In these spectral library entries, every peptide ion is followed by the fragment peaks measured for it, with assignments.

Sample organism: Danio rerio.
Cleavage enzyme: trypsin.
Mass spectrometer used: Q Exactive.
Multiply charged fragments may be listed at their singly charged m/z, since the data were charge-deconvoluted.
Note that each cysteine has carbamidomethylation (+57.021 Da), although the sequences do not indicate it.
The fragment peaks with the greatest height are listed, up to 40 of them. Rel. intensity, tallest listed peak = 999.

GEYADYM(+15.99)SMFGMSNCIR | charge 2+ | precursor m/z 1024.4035
    120.081 70 <imm. F>
    130.050 38
    136.076 999 <imm. Y>
    147.076 73
    159.076 69 <a2>
    175.119 238 <y1>
    187.071 160 <b2>
    207.113 73 <int(YA-CO)>
    235.108 60 <int(YA)>
    251.102 57
    288.202 90 <y2>
    305.113 56
    350.134 724 <b3>
    393.176 38 <a4>
    421.171 83 <b4>
    448.235 72 <y3>
    468.177 48
    490.190 60
    518.187 70 <b5-H2O>
    536.199 102 <b5>
    562.278 133 <y4>
    574.209 45
    649.308 400 <y5>
    699.260 75 <b6>
    780.348 147 <y6>
    782.314 55
    837.370 763 <y7>
    839.361 67
    984.436 755 <y8>
    1115.477 177 <y9>
    1154.500 214
    1202.505 626 <y10>
    1218.497 172
    1285.542 278 <y11-CH4SO>
    1287.530 52
    1349.542 276 <y11>
    1448.583 149
    1512.584 43
    1563.612 116
    1628.603 84
Match probability: 98%